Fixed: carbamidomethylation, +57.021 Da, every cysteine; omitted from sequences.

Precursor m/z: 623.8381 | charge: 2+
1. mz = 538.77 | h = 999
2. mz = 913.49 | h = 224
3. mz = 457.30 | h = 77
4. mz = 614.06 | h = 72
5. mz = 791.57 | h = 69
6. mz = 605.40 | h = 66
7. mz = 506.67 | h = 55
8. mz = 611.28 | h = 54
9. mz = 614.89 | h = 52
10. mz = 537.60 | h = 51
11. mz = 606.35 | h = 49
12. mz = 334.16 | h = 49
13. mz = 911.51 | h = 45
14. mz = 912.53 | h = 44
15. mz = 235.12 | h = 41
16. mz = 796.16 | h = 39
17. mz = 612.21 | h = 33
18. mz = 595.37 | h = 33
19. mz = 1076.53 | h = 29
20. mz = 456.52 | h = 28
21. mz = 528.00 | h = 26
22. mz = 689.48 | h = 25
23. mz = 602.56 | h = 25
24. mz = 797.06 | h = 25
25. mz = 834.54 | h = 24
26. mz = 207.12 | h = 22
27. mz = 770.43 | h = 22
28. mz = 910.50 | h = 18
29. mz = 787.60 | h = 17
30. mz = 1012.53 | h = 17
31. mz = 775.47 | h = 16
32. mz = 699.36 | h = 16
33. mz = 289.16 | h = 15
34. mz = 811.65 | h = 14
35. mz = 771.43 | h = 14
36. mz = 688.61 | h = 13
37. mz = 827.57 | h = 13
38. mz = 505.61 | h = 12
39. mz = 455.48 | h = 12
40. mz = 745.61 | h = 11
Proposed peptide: unknown
Neutral mass: 1245.662 Da

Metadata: Sample: Homo sapiens. The study searches for cellular proteins that bind the interferon-induced antiviral protein MX2 in human 293T cells. Tagged MX2, MX1, the MX2 R11-13A mutant, GFP or GFP fused to the MX2 amino-terminal domain, or empty vector were over-expressed in cells labelled by 3-plex SILAC, affinity purified, pooled and compared by binding protein ratios. SILAC-labelled 293T cells transfected with tagged constructs; streptavidin affinity purification; pooled samples on SDS-PAGE, in-gel trypsin digestion; nanoLC C18 reversed phase, Orbitrap Velos Pro, data-dependent Top20 CID. Conditions of this sample: strain: 293T; material: cell lysate; extract: streptavidin affinity purification. Proteins were cut into peptides with trypsin. Acquisition instrument: LTQ Orbitrap Velos. Fragment m/z values are accurate only to about 0.5.